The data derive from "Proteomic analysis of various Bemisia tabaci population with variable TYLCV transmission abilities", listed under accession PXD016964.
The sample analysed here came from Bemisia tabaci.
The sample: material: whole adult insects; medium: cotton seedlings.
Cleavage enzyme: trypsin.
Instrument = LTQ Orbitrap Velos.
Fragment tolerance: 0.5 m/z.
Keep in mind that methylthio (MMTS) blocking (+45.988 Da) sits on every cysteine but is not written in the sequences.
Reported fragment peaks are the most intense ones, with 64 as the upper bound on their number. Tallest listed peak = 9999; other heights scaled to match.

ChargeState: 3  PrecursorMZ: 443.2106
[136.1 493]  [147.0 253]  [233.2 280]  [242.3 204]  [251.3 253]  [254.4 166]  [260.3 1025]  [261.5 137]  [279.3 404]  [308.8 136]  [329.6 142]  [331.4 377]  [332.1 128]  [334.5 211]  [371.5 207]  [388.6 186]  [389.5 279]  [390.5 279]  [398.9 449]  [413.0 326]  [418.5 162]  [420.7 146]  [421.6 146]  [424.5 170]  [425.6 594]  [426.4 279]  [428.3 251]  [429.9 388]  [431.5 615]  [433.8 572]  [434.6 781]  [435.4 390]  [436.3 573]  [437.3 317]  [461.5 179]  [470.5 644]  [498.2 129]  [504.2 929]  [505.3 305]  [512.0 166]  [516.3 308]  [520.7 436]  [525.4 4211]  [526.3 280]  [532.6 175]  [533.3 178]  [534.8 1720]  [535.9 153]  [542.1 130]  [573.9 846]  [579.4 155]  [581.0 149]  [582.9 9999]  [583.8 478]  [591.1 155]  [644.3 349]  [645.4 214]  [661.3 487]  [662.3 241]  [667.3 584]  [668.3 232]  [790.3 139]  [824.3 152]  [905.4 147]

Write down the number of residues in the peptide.
Residue count: 10.

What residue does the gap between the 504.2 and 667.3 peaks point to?
Between the peaks lies a gap of 163.1, matching tyrosine (Y), for which the residue mass is 163.1.

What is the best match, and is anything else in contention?
YDRPEYDELK
Confidence in the match: very high, 99%

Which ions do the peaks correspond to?
147.0 y1; 260.3 y2; 504.2 y4; 667.3 y5; 334.5 y5^2; 398.9 y6^2; 525.4 y8^2; 582.9 y9^2; 279.3 b2; 661.3 b5; 331.4 b5^2; 470.5 b7^2; 534.8 b8^2; 242.3 y2-H2O; 573.9 y9-H2O^2; 505.3 y4 13C; 662.3 b5 13C; 668.3 y5 13C